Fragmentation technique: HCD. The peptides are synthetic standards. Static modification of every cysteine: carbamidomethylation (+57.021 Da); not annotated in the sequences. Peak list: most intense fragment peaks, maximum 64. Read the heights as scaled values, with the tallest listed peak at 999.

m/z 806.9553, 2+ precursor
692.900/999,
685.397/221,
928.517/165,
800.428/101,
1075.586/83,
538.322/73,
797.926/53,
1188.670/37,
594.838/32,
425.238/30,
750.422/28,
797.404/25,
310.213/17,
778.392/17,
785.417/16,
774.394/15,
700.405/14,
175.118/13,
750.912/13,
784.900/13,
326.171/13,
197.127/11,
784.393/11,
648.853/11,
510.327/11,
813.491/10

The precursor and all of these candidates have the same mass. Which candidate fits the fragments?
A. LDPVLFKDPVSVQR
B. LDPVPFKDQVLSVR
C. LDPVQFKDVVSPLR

The answer is A.

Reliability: 99%
Fragment assignments:
mz,ion
175.118,y1
800.428,y7
1075.586,y9
1188.670,y10
594.838,y10^2+
692.900,y12^2+
750.422,y13^2+
326.171,b3
425.238,b4
538.322,b5
685.397,b6
813.491,b7
928.517,b8
510.327,a5
197.127,int(PV)
310.213,int(PVL)
700.405,int(PVLFKD)